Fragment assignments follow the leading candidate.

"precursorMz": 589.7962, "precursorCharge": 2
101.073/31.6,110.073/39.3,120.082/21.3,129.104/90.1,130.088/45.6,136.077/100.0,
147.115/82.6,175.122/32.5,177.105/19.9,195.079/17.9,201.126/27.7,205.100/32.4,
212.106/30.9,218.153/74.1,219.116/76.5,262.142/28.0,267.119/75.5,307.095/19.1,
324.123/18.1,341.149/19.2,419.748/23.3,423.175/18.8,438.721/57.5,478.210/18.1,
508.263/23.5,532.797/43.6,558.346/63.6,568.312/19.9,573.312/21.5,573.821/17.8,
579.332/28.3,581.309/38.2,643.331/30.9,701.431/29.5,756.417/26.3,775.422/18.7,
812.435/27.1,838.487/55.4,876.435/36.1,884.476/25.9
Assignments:
- y1 +K, 147.115
- y2 +D, 262.142
- y5 +HMI, 643.331
- y6 +L, 756.417
- y7 +Q, 884.476
- y8++ +M, 508.263
- b3 +YMQ, 423.175
- y1-H2O, 129.104
- y1-NH3, 130.088
- a2, 267.119
- immonium Q, 101.073
- immonium H, 110.073
- immonium Y, 136.077
Best hit: YMQLHMIDK (confidence 0.99)
Calculated mass: 1177.5624 Da; Error: +13.1 ppm; Intensity explained: 41%; Bond coverage: 6 of 8; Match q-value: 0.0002; Source protein: Glycine--tRNA ligase beta subunit (glyS, A0ABS7V3V9); Measured neutral mass: 1177.578 Da; Order not shown by the fragments: H5-I7

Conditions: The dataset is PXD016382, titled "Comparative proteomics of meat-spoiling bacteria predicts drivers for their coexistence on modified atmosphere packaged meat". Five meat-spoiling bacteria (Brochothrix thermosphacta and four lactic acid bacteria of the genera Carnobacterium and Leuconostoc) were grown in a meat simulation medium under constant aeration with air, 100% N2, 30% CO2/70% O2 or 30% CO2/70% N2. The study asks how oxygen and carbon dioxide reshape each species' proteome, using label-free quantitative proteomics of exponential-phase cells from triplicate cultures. enzyme=trypsin. Mass spectrometer Q Exactive HF-X, fragmentation HCD.